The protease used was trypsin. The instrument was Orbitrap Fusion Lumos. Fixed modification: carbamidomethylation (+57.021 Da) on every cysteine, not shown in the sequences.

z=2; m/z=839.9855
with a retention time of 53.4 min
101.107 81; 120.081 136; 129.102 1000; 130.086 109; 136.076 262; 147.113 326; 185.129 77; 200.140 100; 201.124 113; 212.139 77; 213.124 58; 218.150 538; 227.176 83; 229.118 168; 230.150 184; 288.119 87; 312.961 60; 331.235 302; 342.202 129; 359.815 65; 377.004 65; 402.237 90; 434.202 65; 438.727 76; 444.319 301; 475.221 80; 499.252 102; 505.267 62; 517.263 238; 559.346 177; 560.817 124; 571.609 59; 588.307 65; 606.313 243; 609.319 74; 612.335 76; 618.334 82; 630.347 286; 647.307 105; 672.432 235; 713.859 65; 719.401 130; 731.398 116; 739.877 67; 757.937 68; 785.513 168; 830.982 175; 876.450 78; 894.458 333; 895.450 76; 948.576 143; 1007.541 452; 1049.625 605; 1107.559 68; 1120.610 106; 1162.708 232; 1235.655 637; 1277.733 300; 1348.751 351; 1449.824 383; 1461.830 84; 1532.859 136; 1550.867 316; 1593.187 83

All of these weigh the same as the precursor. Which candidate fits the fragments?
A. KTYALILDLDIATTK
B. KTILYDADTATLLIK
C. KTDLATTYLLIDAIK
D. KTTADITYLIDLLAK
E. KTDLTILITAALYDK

Pick D, KTTADITYLIDLLAK. Ion matches (b and y): 5 for A, 6 for B, 18 for C, 26 for D and 6 for E.

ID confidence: almost certain, 99%
Assigned peaks: 147.113 is y1 +K, 218.150 is y2 +A, 331.235 is y3 +L, 444.319 is y4 +L, 559.346 is y5 +D, 672.432 is y6 +I, 785.513 is y7 +L, 948.576 is y8 +Y, 1049.625 is y9 +T, 1162.708 is y10 +I, 1277.733 is y11 +D, 1449.824 is y13 +TA, 1550.867 is y14 +T, 230.150 is b2 +KT, 402.237 is b4 +TA, 517.263 is b5 +D, 630.347 is b6 +I, 731.398 is b7 +T, 894.458 is b8 +Y, 1007.541 is b9 +L, 560.817 is b10²⁺ +I, 1235.655 is b11 +D, 618.334 is b11²⁺, 1348.751 is b12 +L, 1461.830 is b13 +L, 1532.859 is b14 +A, 129.102 is y1-H2O, 130.086 is y1-NH3, 200.140 is y2-H2O, 201.124 is y2-NH3, 212.139 is b2-H2O, 213.124 is b2-NH3, 499.252 is b5-H2O, 612.335 is b6-H2O, 876.450 is b8-H2O, 438.727 is b8-H2O²⁺, 609.319 is b11-H2O²⁺, 101.107 is a1, 830.982 is parent-H2O²⁺, 185.129 is int. LA, 227.176 is int. LI, 229.118 is int. DI, 288.119 is int. TAD, 342.202 is int. LID, 505.267 is int. YLID, 136.076 is imm Y